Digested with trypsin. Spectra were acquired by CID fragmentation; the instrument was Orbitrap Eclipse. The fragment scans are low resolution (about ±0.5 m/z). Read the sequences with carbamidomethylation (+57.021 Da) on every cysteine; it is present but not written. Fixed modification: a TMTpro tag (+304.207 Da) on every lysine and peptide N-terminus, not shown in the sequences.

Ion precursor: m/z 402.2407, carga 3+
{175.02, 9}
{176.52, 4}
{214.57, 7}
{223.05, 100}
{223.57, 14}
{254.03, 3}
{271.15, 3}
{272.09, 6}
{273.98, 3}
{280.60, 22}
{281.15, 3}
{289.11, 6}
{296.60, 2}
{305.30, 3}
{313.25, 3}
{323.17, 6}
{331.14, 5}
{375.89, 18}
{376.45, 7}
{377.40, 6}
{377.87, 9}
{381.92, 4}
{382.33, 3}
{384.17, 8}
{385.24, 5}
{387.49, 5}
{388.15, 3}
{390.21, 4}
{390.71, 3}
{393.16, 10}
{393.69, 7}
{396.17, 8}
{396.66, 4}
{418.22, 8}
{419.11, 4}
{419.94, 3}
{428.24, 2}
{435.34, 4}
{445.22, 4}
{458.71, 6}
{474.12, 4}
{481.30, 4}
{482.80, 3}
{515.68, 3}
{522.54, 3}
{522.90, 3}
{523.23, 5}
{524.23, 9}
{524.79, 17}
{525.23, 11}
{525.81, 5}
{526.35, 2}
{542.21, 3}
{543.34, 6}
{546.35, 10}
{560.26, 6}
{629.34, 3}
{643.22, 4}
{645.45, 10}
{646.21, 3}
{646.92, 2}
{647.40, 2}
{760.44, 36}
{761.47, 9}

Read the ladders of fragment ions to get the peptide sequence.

The uncharged mass of the precursor at m/z 402.2407 (3+) is 1203.700 Da.

y series, C-terminal residue first, counted from water plus a proton (19.018):
y1 175.02: +156.00 = R
y2 331.14: +156.12 = R
y3 445.22: +114.08 = N
y4 560.26: +115.04 = D
From the final y ion to the whole peptide (MH+): 644.45 = an unresolved gap

The b series goes from the N-terminus, and its starting value is a proton (1.007):
b1 418.22: +417.21 = L/I with the terminal +304.21
b2 546.35: +128.13 = Q
b3 645.45: +99.10 = V
b4 760.44: +114.99 = D
How far from the last b ion to MH+ minus water? 426.26 = an unresolved gap

Record: peptide LQVDNRR, matched; mass 1203.701 Da, calculated. These steps cannot tell L from I.

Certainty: high
Identified fragments: 175.02 (y1); 223.05 (y3++); 280.60 (y4++); 331.14 (y2); 396.17 (parent-H2O+++); 418.22 (b1); 445.22 (y3); 546.35 (b2); 560.26 (y4); 645.45 (b3); 760.44 (b4); 761.47 (b4 isotope)